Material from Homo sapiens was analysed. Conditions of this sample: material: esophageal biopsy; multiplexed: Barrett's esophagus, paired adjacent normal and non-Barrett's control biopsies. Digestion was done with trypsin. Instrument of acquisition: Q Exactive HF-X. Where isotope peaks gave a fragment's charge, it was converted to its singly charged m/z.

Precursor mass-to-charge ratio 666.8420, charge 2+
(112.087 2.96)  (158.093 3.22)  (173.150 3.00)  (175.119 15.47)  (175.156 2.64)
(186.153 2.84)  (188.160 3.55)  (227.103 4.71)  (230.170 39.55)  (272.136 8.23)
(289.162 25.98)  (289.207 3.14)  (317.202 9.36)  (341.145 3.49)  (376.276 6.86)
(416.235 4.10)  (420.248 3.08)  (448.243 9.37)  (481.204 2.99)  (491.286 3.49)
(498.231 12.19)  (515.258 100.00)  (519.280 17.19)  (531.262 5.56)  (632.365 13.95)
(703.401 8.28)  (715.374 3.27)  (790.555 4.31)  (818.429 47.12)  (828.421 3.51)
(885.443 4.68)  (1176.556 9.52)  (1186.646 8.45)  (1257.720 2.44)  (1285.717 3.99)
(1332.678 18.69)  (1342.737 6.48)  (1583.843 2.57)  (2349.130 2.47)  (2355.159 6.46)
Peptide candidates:
#1 [+229.1629]-SMALADPENR | 99%
Theoretical neutral mass: 1331.6706 Da; Bond coverage: 8 of 9; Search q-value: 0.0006; Protein match: Beta-1-syntrophin (SNTB1, Q13884)
Matched peaks: 112.087 (Imm-R-NH3) | 158.093 (y1-NH3) | 175.119 (y1) | 227.103 (int(PE)) | 230.170 (whole tag) | 272.136 (y2-NH3) | 289.162 (y2) | 289.207 (a1) | 317.202 (b1) | 341.145 (int(PEN)) | 420.248 (a2) | 448.243 (b2) | 491.286 (a3) | 498.231 (y4-NH3) | 515.258 (y4) | 519.280 (b3) | 632.365 (b4) | 703.401 (b5) | 818.429 (b6) | 885.443 (y8) | 1332.678 (precursor)